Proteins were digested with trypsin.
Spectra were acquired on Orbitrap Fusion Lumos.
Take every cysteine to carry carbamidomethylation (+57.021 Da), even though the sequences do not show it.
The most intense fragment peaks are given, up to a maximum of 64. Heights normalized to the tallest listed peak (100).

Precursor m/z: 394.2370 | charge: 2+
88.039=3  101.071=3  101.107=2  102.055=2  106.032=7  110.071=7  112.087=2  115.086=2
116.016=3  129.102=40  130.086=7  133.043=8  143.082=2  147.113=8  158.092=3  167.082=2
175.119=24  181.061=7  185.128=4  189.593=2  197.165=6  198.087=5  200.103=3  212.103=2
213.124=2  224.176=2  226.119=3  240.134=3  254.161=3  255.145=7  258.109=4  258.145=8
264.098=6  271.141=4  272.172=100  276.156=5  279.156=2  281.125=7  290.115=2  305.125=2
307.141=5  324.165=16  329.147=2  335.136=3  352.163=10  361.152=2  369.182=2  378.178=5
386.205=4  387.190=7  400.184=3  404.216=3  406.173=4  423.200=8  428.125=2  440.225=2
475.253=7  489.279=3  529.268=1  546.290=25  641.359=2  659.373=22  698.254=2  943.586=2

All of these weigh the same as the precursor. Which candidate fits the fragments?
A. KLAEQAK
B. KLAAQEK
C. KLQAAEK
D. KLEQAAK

Select B (KLAAQEK).

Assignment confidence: firm
Peak identities:
147.11 → y1
276.16 → y2
404.22 → y3
475.25 → y4
546.29 → y5
659.37 → y6
641.36 → b6
129.10 → y1-18
130.09 → y1-17
258.15 → y2-18
386.21 → y3-18
387.19 → y3-17
529.27 → y5-17
224.18 → b2-18
101.11 → a1
271.14 → internal-AAQ
329.15 → internal-AQE
400.18 → internal-AAQE
101.07 → immonium Q
102.06 → immonium E